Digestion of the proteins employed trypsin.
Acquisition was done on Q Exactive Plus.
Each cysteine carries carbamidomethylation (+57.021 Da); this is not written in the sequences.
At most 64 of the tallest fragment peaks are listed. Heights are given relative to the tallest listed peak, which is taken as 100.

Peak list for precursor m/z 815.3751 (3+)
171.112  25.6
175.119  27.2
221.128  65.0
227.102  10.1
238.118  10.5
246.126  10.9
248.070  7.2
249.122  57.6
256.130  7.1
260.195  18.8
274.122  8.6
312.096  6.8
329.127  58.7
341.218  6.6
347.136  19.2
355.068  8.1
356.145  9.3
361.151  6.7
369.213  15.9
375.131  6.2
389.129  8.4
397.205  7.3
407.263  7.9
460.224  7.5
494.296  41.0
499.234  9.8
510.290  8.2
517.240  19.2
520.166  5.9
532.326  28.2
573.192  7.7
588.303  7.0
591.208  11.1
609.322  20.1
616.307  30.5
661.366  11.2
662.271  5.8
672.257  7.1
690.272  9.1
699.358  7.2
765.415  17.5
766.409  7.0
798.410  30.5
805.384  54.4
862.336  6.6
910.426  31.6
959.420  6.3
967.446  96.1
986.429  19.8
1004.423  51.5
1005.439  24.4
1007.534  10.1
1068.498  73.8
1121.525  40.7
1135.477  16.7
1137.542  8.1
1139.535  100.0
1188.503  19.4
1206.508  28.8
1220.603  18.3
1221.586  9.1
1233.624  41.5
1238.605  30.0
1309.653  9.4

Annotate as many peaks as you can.
y1 = 175.119, y7 = 910.426, y8 = 967.446, y9 = 1068.498, y10 = 1139.535, y11 = 1238.605, y12 = 1309.653, b3 = 347.136, b4 = 460.224, b5 = 517.240, b6 = 616.307, b10 = 1004.423, b11 = 1135.477, b12 = 1206.508, y6-H2O = 805.384, y10-H2O = 1121.525, y11-H2O = 1220.603, y11-NH3 = 1221.586, b3-H2O = 329.127, b5-H2O = 499.234, b7-H2O = 699.358, b10-H2O = 986.429, b12-H2O = 1188.503, int(LG) = 171.112, int(CL-CO) = 246.126, int(SC) = 248.070, int(CL) = 274.122, int(SCL) = 361.151, int(DGMA) = 375.131, int(TDDG) = 389.129

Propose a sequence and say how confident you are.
{"VSCLGVTDDGMAVATGSWDSFLR": 0.99}